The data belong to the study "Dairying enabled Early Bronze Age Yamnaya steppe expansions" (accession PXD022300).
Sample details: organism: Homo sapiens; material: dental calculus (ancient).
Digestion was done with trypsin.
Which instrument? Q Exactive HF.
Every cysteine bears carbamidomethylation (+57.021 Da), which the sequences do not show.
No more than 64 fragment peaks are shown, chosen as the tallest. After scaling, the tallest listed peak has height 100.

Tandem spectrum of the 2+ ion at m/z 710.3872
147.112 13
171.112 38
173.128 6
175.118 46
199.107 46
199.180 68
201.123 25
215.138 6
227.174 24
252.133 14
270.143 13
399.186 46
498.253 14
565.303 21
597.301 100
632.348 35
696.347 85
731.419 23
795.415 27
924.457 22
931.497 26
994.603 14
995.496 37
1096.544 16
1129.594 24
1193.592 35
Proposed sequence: LLPTAEVGFLGM[Oxidation]R
Match probability: 99%
Formula: C64H106N16O18S | Calculated mass: 1418.7592 Da | Intensity explained: 92% | Backbone bonds with an ion: 7 of 12 | Neutral mass: 1418.760 Da | Stretches of unproven order: G8-M12
Peaks accounted for:
int. LG: 171.112
y1: 175.118
int. PT: 199.107
a2: 199.180
b2: 227.174
int. PTA-H2O: 252.133
int. PTA: 270.143
int. PTAE: 399.186
y9^2: 498.253
y11-CH4SO^2: 565.303
y11^2: 597.301
y6-CH4SO: 632.348
y6: 696.347
y7-CH4SO: 731.419
y7: 795.415
y8: 924.457
y9-CH4SO: 931.497
y9: 995.496
y10: 1096.544
y11-CH4SO: 1129.594
y11: 1193.592